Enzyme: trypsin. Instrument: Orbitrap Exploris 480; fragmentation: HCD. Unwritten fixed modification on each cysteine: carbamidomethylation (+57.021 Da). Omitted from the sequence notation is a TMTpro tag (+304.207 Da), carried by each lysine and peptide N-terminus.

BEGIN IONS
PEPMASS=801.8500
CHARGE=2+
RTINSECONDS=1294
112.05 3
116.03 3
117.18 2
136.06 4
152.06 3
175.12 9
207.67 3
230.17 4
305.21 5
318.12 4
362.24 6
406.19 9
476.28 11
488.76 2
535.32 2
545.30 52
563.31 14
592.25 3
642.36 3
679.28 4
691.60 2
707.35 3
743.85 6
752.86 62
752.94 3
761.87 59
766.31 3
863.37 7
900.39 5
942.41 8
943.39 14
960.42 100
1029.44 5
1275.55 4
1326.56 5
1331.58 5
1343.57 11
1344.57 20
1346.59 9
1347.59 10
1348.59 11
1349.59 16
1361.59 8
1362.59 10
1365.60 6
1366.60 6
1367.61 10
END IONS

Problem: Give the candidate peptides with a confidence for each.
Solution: GNS(+79.97)PPSSGEACR - secure

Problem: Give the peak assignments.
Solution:
m/z 175.12: y1
m/z 305.21: whole tag
m/z 318.12: y2-NH3
m/z 362.24: b1
m/z 406.19: y3
m/z 476.28: b2
m/z 545.30: b3-H3PO4
m/z 592.25: y5
m/z 642.36: b4-H3PO4
m/z 679.28: y6
m/z 752.86: prec-H3PO4++
m/z 766.31: y7
m/z 863.37: y8
m/z 942.41: y9-H2O
m/z 943.39: y9-NH3
m/z 960.42: y9
m/z 1029.44: y10-H3PO4

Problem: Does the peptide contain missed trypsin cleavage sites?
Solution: None were missed.

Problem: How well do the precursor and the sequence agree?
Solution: Calculated m/z 801.8488 implies an error of +1.5 ppm.

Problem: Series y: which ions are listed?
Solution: y1, y3, y5, y6, y7, y8 and y9.